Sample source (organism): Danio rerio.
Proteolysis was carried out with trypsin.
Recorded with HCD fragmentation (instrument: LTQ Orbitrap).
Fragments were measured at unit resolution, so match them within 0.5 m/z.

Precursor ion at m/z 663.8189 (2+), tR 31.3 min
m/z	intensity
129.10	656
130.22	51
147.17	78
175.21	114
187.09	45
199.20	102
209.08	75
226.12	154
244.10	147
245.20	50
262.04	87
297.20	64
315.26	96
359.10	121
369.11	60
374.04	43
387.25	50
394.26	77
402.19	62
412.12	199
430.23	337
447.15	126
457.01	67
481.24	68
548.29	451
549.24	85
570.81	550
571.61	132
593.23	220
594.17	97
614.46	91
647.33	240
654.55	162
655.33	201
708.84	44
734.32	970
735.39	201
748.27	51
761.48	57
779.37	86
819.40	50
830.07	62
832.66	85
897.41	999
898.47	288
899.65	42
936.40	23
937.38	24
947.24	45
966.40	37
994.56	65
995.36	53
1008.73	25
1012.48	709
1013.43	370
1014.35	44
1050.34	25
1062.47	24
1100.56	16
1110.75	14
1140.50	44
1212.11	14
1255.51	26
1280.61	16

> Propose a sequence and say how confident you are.
ADKDYSVTANSR (99%)

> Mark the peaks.
897.41 → y8
734.32 → y7
1012.48 → y9
570.81 → y10++
548.29 → y5
1013.43 → y9 isotope
430.23 → b4
898.47 → y8 isotope
647.33 → y6
593.23 → b5
735.39 → y7 isotope
412.12 → b4-H2O
244.10 → y2-H2O
447.15 → y4
175.21 → y1
594.17 → b5 isotope
315.26 → b3
262.04 → y2
779.37 → b7
549.24 → y5 isotope
994.56 → y9-H2O
297.20 → b3-H2O
402.19 → a4
761.48 → b7-H2O
187.09 → b2
1140.50 → y10
1255.51 → y11